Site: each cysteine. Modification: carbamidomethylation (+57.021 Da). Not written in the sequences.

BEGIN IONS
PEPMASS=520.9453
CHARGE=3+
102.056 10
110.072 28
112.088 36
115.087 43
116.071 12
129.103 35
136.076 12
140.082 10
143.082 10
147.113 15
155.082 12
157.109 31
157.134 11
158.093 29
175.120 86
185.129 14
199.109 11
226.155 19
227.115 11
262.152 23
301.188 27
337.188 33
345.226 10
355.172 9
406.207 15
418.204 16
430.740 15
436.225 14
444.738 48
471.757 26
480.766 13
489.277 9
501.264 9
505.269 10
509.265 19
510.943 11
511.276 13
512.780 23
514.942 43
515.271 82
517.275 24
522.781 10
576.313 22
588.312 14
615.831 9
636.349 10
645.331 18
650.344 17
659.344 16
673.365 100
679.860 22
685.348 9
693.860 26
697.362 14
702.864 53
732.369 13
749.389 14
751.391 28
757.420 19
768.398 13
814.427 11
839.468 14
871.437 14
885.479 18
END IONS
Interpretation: RSSSVAGSRPGLSGSR
Est. probability: 99%
Formula: C61H109N25O23
Calculated mass: 1559.8128 Da
Error: +0.8 ppm
Backbone bonds with an ion: 13 of 15
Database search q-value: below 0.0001
Protein match: Glc8 protein (NCU08859, V5ILS5)
Residues: 80-95
Measured neutral mass: 1559.814 Da
Stretches of unproven order: G11-L12, S13-G14
What each peak is:
m/z 112.088: immonium R-NH3
m/z 155.082: internal PG
m/z 157.109: y1-H2O
m/z 158.093: y1-NH3
m/z 175.120: y1
m/z 227.115: b2-NH3
m/z 262.152: y2
m/z 337.188: y7²⁺
m/z 406.207: y4
m/z 418.204: b4
m/z 436.225: b9-NH3²⁺
m/z 444.738: b9²⁺
m/z 489.277: a5
m/z 514.942: p-H2O³⁺
m/z 515.271: p-NH3³⁺
m/z 517.275: b5
m/z 522.781: y11²⁺
m/z 576.313: y6
m/z 588.312: b6
m/z 615.831: y13²⁺
m/z 645.331: b7
m/z 650.344: b14²⁺
m/z 659.344: y14²⁺
m/z 673.365: y7
m/z 685.348: b15-NH3²⁺
m/z 693.860: b15²⁺
m/z 702.864: y15²⁺
m/z 732.369: b8
m/z 871.437: b9-NH3

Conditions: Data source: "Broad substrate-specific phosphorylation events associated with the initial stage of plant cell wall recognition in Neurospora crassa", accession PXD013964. Sample species: Neurospora crassa. The sample: strain: FGSC 2489; genotype: wild type; medium: Vogel's salts, pre-grown on 2% sucrose; treatment: cellobiose; dose: 0.5%; time: 2 minute. Proteins were cut into peptides with trypsin. The measurements were made on Q Exactive.